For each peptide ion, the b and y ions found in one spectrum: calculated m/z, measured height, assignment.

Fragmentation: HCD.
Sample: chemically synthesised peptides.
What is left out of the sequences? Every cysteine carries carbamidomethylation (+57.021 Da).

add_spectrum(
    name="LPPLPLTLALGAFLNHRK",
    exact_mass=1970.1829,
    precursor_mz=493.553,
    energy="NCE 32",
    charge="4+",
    mz=np.array([942.53, 732.47, 670.89, 667.40, 631.42, 620.37, 563.83, 528.31, 518.33, 471.77, 421.28, 308.20, 211.14, 147.11]),
    I=np.array([0.23, 0.15, 0.16, 0.27, 0.16, 0.45, 1.00, 0.69, 0.41, 0.96, 0.15, 0.27, 0.26, 0.11]),
    assignment=["y8", "b7", "y12++", "y5", "b6", "y11++", "y10++", "y9++", "b5", "y8++", "b4", "b3", "b2", "y1"]
)

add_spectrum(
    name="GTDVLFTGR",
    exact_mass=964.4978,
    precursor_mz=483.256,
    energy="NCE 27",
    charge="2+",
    mz=np.array([807.44, 692.41, 593.34, 480.26, 373.17, 333.19, 274.10, 175.12, 159.08]),
    I=np.array([0.36, 0.24, 1.00, 0.87, 0.17, 0.17, 0.31, 0.11, 0.16]),
    assignment=["y7", "y6", "y5", "y4", "b4", "y3", "b3", "y1", "b2"]
)

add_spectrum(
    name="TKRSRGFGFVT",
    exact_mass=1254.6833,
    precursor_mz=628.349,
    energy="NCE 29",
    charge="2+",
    mz=np.array([870.45, 577.83, 568.82, 519.29, 513.78, 445.75, 417.24, 386.25, 343.71, 315.20, 230.15, 219.13, 120.07]),
    I=np.array([0.10, 1.00, 0.57, 0.22, 0.07, 0.08, 0.03, 0.05, 0.02, 0.04, 0.04, 0.10, 0.10]),
    assignment=["y8", "y10++", "b10++", "b9++", "y9++", "b8++", "b7++", "b3", "b6++", "b5++", "b2", "y2", "y1"]
)

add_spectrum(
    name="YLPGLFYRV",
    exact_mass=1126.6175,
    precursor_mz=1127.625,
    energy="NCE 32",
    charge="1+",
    mz=np.array([1010.55, 964.56, 854.44, 851.48, 691.38, 584.32, 544.31, 437.25, 431.23, 277.15, 274.19]),
    I=np.array([0.88, 0.18, 0.20, 1.00, 0.48, 0.23, 0.39, 0.28, 0.37, 0.31, 0.20]),
    assignment=["b8", "y8", "b7", "y7", "b6", "y4", "b5", "y3", "b4", "b2", "y2"]
)

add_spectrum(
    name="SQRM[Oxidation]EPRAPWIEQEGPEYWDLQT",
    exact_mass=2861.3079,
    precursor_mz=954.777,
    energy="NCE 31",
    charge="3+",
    mz=np.array([1372.13, 1308.10, 1251.56, 1194.05, 1172.55, 1101.01, 1069.52, 1019.48, 906.43, 877.92, 813.40, 749.37, 684.85, 662.31, 648.28, 628.30, 486.74, 451.22, 361.21, 248.12, 120.07]),
    I=np.array([0.04, 0.18, 1.00, 0.19, 0.04, 0.52, 0.16, 0.98, 0.52, 0.51, 0.23, 0.25, 0.20, 0.03, 0.16, 0.14, 0.02, 0.05, 0.06, 0.29, 0.09]),
    assignment=["b22++", "b21++", "b20++", "b19++", "y19++", "b18++", "b9", "b17++", "b15++", "b14++", "b13++", "b12++", "b11++", "y5", "b5", "b10++", "b8++", "b7++", "y3", "y2", "y1"]
)

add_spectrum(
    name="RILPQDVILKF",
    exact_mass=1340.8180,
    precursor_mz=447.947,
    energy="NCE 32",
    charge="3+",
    mz=np.array([723.41, 608.39, 520.35, 407.27, 383.28, 294.18, 270.19, 166.09]),
    I=np.array([0.53, 0.10, 0.10, 0.14, 1.00, 0.38, 0.16, 0.37]),
    assignment=["b6", "b5", "y4", "y3", "b3", "y2", "b2", "y1"]
)

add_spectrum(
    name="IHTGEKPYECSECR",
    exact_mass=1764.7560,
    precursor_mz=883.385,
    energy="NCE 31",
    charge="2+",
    mz=np.array([1515.62, 1431.62, 1414.57, 1357.55, 1228.51, 1100.41, 1003.36, 840.30, 826.84, 758.31, 711.25, 707.79, 666.36, 614.76, 551.22, 538.26, 409.22, 352.20, 335.15, 251.15, 175.12]),
    I=np.array([0.34, 0.02, 0.25, 0.05, 0.21, 1.00, 0.03, 0.04, 0.52, 0.62, 0.09, 0.04, 0.23, 0.04, 0.02, 0.20, 0.02, 0.21, 0.11, 0.55, 0.02]),
    assignment=["y12", "b12", "y11", "y10", "y9", "y8", "y7", "y6", "y13++", "y12++", "y5", "y11++", "b6", "y9++", "y4", "b5", "b4", "b3", "y2", "b2", "y1"]
)

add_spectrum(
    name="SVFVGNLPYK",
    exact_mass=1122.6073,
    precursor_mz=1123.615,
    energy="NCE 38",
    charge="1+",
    mz=np.array([604.31, 520.31, 407.23, 334.18, 310.18, 187.11, 147.11]),
    I=np.array([0.08, 0.14, 1.00, 0.71, 0.70, 0.61, 0.34]),
    assignment=["b6", "y4", "y3", "b3", "y2", "b2", "y1"]
)

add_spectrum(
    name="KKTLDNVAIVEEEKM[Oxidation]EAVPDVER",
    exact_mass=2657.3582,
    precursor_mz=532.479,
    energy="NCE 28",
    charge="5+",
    mz=np.array([1082.66, 983.59, 973.00, 937.48, 872.96, 870.50, 799.47, 799.44, 714.38, 714.38, 700.40, 670.87, 649.00, 625.32, 615.31, 606.35, 586.36, 582.31, 541.83, 533.30, 518.26, 492.30, 435.76, 404.57, 403.23, 400.24, 357.69, 308.16, 304.16, 175.12, 129.10]),
    I=np.array([0.01, 0.07, 0.11, 0.15, 0.07, 0.08, 0.12, 0.12, 0.03, 0.03, 0.01, 0.04, 0.02, 0.13, 1.00, 0.08, 0.02, 0.03, 0.12, 0.13, 0.21, 0.25, 0.16, 0.01, 0.18, 0.04, 0.01, 0.89, 0.03, 0.08, 0.14]),
    assignment=["b10", "b9", "b17++", "b16++", "b15++", "b8", "b7", "b14++", "y6", "b19+++", "b6", "b12++", "b17+++", "b16+++", "y5", "b11++", "b5", "b15+++", "b10++", "b14+++", "y4", "b9++", "b8++", "b11+++", "y3", "b7++", "y6++", "y5++", "y2", "y1", "b2++"]
)

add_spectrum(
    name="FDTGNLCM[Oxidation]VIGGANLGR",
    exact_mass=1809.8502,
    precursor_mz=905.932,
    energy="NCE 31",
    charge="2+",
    mz=np.array([1548.76, 1447.71, 1390.69, 1276.65, 1163.57, 1054.43, 1003.54, 955.36, 856.50, 808.33, 757.43, 648.30, 644.35, 638.83, 587.33, 582.29, 535.21, 530.30, 459.27, 421.17, 364.15, 345.22, 263.10, 232.14, 175.12]),
    I=np.array([0.01, 0.03, 0.02, 0.09, 0.28, 0.02, 0.15, 0.03, 0.28, 0.02, 0.58, 0.08, 1.00, 0.01, 0.15, 0.02, 0.06, 0.05, 0.09, 0.02, 0.03, 0.06, 0.09, 0.12, 0.05]),
    assignment=["y15", "y14", "y13", "y12", "y11", "b9", "y10", "b8", "y9", "b7", "y8", "b6", "y7", "y12++", "y6", "y11++", "b5", "y5", "y4", "b4", "b3", "y3", "b2", "y2", "y1"]
)

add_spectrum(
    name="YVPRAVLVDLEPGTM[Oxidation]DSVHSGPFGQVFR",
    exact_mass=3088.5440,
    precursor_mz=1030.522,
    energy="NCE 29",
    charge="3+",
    mz=np.array([1255.70, 1230.64, 1131.57, 1126.66, 1092.04, 1048.53, 1038.99, 1013.58, 994.51, 930.46, 917.93, 907.48, 898.55, 886.95, 850.46, 840.89, 799.48, 790.37, 716.85, 686.40, 659.34, 615.82, 606.34, 566.29, 507.29, 421.26, 322.19, 263.14, 175.12]),
    I=np.array([0.93, 0.08, 0.44, 0.12, 0.08, 0.24, 0.12, 0.46, 0.72, 0.04, 1.00, 0.46, 0.13, 0.14, 0.19, 0.08, 0.05, 0.06, 0.06, 0.04, 0.23, 0.06, 0.09, 0.53, 0.06, 0.06, 0.08, 0.08, 0.18]),
    assignment=["b11", "y11", "y10", "b10", "b20++", "b19++", "y19++", "b9", "y9", "b17++", "y17++", "y8", "b8", "b16++", "y7", "y15++", "b7", "y14++", "y13++", "b6", "y12++", "y11++", "y5", "y10++", "b9++", "y3", "y2", "b2", "y1"]
)

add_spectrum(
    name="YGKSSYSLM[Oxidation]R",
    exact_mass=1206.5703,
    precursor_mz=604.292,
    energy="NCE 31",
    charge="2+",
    mz=np.array([1044.51, 1033.47, 987.49, 886.43, 859.40, 772.37, 686.31, 685.33, 523.25, 522.76, 522.27, 494.25, 436.22, 435.24, 349.19, 343.17, 322.15, 221.09, 175.12]),
    I=np.array([0.08, 0.01, 0.05, 0.02, 1.00, 0.43, 0.09, 0.20, 0.23, 0.37, 0.19, 0.40, 0.22, 0.04, 0.17, 0.01, 0.02, 0.07, 0.09]),
    assignment=["y9", "b9", "y8", "b8", "y7", "y6", "b6", "y5", "b5", "y9++", "y4", "y8++", "b4", "y3", "b3", "y5++", "y2", "b2", "y1"]
)

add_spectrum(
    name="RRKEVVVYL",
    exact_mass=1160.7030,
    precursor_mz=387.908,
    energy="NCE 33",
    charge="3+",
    mz=np.array([867.55, 768.48, 669.42, 515.81, 493.30, 434.28, 394.23, 384.75, 335.21, 295.17, 285.68, 221.16, 132.10]),
    I=np.array([0.07, 0.13, 0.04, 0.30, 0.05, 1.00, 0.05, 0.94, 0.20, 0.11, 0.23, 0.03, 0.64]),
    assignment=["b7", "b6", "b5", "b8++", "y4", "b7++", "y3", "b6++", "b5++", "y2", "b4++", "b3++", "y1"]
)